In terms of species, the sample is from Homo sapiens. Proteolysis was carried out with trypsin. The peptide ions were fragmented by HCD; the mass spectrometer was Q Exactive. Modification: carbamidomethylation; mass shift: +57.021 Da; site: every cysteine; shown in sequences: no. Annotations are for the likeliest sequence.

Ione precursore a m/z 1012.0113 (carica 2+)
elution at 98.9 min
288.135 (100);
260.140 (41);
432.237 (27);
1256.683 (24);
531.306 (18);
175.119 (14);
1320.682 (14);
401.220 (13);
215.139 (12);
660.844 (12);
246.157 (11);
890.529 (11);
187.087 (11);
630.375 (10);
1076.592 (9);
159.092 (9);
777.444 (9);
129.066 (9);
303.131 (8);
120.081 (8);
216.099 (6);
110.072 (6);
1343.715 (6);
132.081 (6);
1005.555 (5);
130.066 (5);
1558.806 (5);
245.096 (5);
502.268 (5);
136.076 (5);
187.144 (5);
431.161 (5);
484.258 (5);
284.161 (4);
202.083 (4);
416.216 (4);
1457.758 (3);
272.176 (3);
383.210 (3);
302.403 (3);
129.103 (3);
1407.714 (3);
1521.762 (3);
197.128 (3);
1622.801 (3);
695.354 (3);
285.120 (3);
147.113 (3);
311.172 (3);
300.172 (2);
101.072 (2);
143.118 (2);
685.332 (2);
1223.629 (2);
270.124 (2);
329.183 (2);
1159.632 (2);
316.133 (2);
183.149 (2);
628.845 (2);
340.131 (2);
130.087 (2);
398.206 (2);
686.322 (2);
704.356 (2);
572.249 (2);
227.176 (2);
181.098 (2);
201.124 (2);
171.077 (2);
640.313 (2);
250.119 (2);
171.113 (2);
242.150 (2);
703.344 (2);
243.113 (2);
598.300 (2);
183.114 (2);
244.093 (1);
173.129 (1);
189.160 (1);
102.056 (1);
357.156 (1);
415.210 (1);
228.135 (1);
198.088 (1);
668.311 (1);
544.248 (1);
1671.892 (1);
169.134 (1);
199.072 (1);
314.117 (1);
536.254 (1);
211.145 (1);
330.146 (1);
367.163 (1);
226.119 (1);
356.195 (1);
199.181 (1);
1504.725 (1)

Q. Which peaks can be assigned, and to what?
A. 175.12 y1+, 246.16 y2+, 432.24 y3+, 531.31 y4+, 630.38 y5+, 777.44 y6+, 890.53 y7+, 1005.56 y8+, 1076.59 y9+, 1223.63 y10+, 1320.68 y11+, 660.84 y11++, 1407.71 y12+, 704.36 y12++, 1521.76 y13+, 1622.80 y14+, 288.14 b2+, 401.22 b3+, 502.27 b4+, 703.34 b6+, 415.21 y3-NH3+, 1159.63 y10-CH4SO+, 1256.68 y11-CH4SO+, 628.85 y11-CH4SO++, 1343.72 y12-CH4SO+, 695.35 y12-H2O++, 1457.76 y13-CH4SO+, 1504.73 y13-NH3+, 1558.81 y14-CH4SO+, 1671.89 y15-CH4SO+, 270.12 b2-H2O+, 383.21 b3-H2O+, 484.26 b4-H2O+, 598.30 b5-H2O+, 685.33 b6-H2O+, 686.32 b6-NH3+, 260.14 a2+, 187.14 IT-CO internal, 197.13 IT-H2O internal, 198.09 TN-H2O internal, 202.08 NS internal, 215.14 IT internal, 216.10 TN internal, 245.10 PM[+15.9949] internal, 272.18 WI-CO internal, 285.12 TNS-H2O internal, 300.17 WI internal, 303.13 TNS internal, 311.17 ITN-H2O internal, 316.13 PM[+15.9949]A internal, 329.18 ITN internal, 416.22 ITNS internal, 431.16 PM[+15.9949]AD internal, 544.25 PM[+15.9949]ADL internal, 120.08 immonium F, 159.09 immonium W

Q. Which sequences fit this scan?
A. TWITNSPM[+15.9949]ADLFVVWAR
Confidence in the match: 0.99
Alternative assignments: nothing close

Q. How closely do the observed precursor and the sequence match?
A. That is an error of +2.3 ppm, since the calculated m/z is 1012.0089.

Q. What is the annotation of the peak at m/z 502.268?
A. Identity of m/z 502.268: b4+ - the first 4 residues (TWIT), charge 1+.

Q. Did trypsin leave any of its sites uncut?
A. None were missed.